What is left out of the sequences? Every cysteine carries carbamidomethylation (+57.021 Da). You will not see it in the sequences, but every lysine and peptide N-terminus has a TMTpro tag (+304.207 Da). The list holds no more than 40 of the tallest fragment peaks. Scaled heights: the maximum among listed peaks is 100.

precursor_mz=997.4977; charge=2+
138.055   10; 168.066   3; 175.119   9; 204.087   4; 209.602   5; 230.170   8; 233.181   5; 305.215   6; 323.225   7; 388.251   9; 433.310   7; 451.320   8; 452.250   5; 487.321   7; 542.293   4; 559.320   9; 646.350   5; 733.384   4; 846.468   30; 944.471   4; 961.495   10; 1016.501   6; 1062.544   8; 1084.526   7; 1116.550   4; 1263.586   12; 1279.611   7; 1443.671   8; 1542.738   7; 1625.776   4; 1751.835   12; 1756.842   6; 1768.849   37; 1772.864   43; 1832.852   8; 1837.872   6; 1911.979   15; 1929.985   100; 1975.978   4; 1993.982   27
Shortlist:
  M(+15.99)VYW(+31.99)TDISSPSISR	0.90
Chemical formula: C81[13C]7H137N19[15N]2O29S
Calculated monoisotopic mass: 1992.9787 Da
Intensity explained: 34%
Bonds covered: 9 of 13
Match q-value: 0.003
From protein: Nidogen-1 (NID1, A0A9F2R418)
Residues: 991-1004
Measured neutral mass: 1992.981 Da
Fragment matches:
138.055   10 <unassigned>; 168.066   3 <unassigned>; 175.119   9 <y(1)>; 204.087   4 <unassigned>; 209.602   5 <unassigned>; 230.170   8 <unassigned>; 233.181   5 <unassigned>; 305.215   6 <whole tag>; 323.225   7 <unassigned>; 388.251   9 <unassigned>; 433.310   7 <unassigned>; 451.320   8 <unassigned>; 452.250   5 <b(1)>; 487.321   7 <b(2)-64>; 542.293   4 <y(5)-17>; 559.320   9 <y(5)>; 646.350   5 <y(6)>; 733.384   4 <y(7)>; 846.468   30 <y(8)>; 944.471   4 <y(9)-17>; 961.495   10 <y(9)>; 1016.501   6 <unassigned>; 1062.544   8 <y(10)>; 1084.526   7 <b(6)-64>; 1116.550   4 <unassigned>; 1263.586   12 <y(11)-17>; 1279.611   7 <unassigned>; 1443.671   8 <y(12)>; 1542.738   7 <y(13)>; 1625.776   4 <unassigned>; 1751.835   12 <unassigned>; 1756.842   6 <unassigned>; 1768.849   37 <unassigned>; 1772.864   43 <unassigned>; 1832.852   8 <unassigned>; 1837.872   6 <unassigned>; 1911.979   15 <unassigned>; 1929.985   100 <unassigned>; 1975.978   4 <unassigned>; 1993.982   27 <prec>

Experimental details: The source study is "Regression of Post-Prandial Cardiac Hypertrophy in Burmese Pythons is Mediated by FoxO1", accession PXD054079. Species: Python bivittatus. Sample details: material: heart ventricle tissue; mixed: pooled feeding timepoints (TMT multiplex). The sample was digested using trypsin. Instrument for these spectra: Q Exactive HF-X. Note that fragments of known charge are reported as if singly charged.